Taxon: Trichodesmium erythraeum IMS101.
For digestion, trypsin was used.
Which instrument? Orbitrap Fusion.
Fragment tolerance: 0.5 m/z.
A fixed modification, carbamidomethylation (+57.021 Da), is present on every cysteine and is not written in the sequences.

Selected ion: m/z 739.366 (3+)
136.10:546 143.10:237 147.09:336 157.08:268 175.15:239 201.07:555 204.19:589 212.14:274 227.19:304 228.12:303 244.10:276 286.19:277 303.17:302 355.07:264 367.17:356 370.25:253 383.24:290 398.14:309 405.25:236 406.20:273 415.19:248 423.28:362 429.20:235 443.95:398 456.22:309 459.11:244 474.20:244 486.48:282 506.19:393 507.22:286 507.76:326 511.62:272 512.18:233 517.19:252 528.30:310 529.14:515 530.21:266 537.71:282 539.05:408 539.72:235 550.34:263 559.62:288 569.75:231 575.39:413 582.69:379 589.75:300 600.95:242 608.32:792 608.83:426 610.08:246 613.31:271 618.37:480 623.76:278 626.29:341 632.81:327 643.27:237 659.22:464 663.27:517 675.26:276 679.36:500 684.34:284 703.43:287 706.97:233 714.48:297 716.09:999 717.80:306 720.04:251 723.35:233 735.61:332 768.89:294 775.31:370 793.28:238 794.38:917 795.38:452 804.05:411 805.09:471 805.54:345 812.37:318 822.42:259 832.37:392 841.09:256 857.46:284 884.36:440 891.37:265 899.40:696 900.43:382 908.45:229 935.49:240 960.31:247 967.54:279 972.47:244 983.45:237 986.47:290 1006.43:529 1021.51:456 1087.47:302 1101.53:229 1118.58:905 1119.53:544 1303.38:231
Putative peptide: ANTQLQEESPPNIDAQIYGK
Est. probability: 99%
Calculated mass: 2215.0757 Da | Protein match: Transferase hexapeptide repeat (Tery_3847, Q10XY5) | Neutral mass: 2215.076 Da | Residues whose order the peaks leave open: A1-Q4, Q6-P10, N12-I13, Q16-I17
Fragment annotation: 136.10 immonium Y, 147.09 y1, 204.19 y2, 367.17 y3, 415.19 b4, 528.30 b5, 608.32 y5, 679.36 y6, 794.38 y7, 795.38 y7+i, 805.09 b15(2+), 983.45 b9-18, 1021.51 y9, 1101.53 y10-17, 1118.58 y10, 1119.53 y10+i